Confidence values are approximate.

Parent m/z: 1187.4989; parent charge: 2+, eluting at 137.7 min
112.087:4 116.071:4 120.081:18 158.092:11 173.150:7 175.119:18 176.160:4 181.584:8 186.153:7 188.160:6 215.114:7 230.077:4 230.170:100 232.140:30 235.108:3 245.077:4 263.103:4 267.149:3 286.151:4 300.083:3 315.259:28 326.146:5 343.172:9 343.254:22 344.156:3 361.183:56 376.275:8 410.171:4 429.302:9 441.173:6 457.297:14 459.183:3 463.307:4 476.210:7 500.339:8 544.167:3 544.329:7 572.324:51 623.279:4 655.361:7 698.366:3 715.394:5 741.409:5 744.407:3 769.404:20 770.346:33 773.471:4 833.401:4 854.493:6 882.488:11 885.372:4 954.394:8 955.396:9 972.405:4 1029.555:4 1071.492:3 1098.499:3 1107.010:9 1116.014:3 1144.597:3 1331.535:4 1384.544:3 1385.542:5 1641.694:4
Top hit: [+229.1629]-INDM[+15.9949]NLFNDS[+79.9663]DFFDEGR
Posterior probability: 0.99
Close rivals: none close
Modifications: a TMT 6/10/11-plex tag on the N-terminus, oxidation on M4 and phosphorylation on S10 | Precursor mass error: +0.4 ppm | Matched intensity: 78% | Bond coverage: 11 of 16 | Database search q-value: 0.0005 | Protein match: SF-assemblin, putative (PF3D7_1432900, Q8ILD3) | Protein positions: 26-42 | Precursor neutral mass: 2372.983 Da | Order taken from the database: M4-N5, L6-S10
Peaks accounted for: 175.12 (y1), 232.14 (y2), 361.18 (y3), 476.21 (y4), 623.28 (y5), 770.35 (y6), 885.37 (y7), 343.25 (b1), 457.30 (b2), 572.32 (b3), 833.40 (b5), 158.09 (y1-NH3), 215.11 (y2-NH3), 343.17 (y3-H2O), 344.16 (y3-NH3), 459.18 (y4-NH3), 954.39 (y8-H3PO4), 655.36 (b4-CH4SO), 769.40 (b5-CH4SO), 882.49 (b6-CH4SO), 1029.56 (b7-CH4SO), 315.26 (a1), 429.30 (a2), 544.33 (a3), 230.08 (int. ND), 235.11 (int. DF-CO), 245.08 (int. DE), 263.10 (int. DF), 410.17 (int. DFF), 112.09 (imm(R-NH3)), 120.08 (imm(F)), 230.17 (intact tag), 955.40 (y8-H3PO4 M+1)

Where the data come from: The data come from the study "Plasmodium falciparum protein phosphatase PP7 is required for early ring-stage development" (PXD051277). Sample: Plasmodium falciparum 3D7. Cleaved with trypsin. MS2 spectra: HCD, acquired on Orbitrap Eclipse.